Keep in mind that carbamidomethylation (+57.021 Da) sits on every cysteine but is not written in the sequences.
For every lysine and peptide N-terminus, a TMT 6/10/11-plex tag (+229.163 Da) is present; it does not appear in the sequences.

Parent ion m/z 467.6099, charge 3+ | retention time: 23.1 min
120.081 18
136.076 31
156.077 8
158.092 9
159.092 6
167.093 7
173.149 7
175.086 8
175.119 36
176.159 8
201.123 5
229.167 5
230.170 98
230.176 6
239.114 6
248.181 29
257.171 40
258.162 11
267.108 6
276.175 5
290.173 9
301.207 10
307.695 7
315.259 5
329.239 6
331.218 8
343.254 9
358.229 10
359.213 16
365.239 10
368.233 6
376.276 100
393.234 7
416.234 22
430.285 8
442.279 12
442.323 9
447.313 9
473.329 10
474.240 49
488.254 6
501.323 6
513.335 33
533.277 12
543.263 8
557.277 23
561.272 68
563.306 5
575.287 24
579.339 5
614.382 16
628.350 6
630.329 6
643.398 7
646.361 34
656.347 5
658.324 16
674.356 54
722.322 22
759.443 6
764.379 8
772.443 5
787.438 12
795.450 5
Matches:
1. EDSLLTHK, probability 99%
Modifications: only the fixed ones | Chemical formula: C56[13C]8H107N13[15N]2O19 | Monoisotopic mass: 1399.8077 Da | Error: +0.1 ppm | Bonds covered: 7 of 7 | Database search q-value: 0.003 | Stretches of unproven order: none
Identified fragments:
120.081 18 unknown
136.076 31 unknown
156.077 8 unknown
158.092 9 unknown
159.092 6 unknown
167.093 7 unknown
173.149 7 unknown
175.086 8 unknown
175.119 36 unknown
176.159 8 unknown
201.123 5 int SL
229.167 5 unknown
230.170 98 intact tag
230.176 6 unknown
239.114 6 int TH
248.181 29 unknown
257.171 40 y_2(2+)
258.162 11 unknown
267.108 6 unknown
276.175 5 unknown
290.173 9 unknown
301.207 10 unknown
307.695 7 y_3(2+)
315.259 5 unknown
329.239 6 unknown
331.218 8 a_1
343.254 9 unknown
358.229 10 unknown
359.213 16 b_1
365.239 10 unknown
368.233 6 unknown
376.276 100 y_1
393.234 7 unknown
416.234 22 unknown
430.285 8 unknown
442.279 12 unknown
442.323 9 unknown
447.313 9 unknown
473.329 10 unknown
474.240 49 b_2
488.254 6 unknown
501.323 6 unknown
513.335 33 y_2
533.277 12 a_3
543.263 8 b_3-H2O
557.277 23 unknown
561.272 68 b_3
563.306 5 unknown
575.287 24 unknown
579.339 5 unknown
614.382 16 y_3
628.350 6 unknown
630.329 6 unknown
643.398 7 unknown
646.361 34 a_4
656.347 5 b_4-H2O
658.324 16 unknown
674.356 54 b_4
722.322 22 unknown
759.443 6 a_5
764.379 8 unknown
772.443 5 unknown
787.438 12 b_5
795.450 5 unknown

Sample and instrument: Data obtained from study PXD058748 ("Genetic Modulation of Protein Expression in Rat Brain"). Organism: Rattus norvegicus. Protein cleavage by trypsin. Instrument: Orbitrap Fusion, HCD.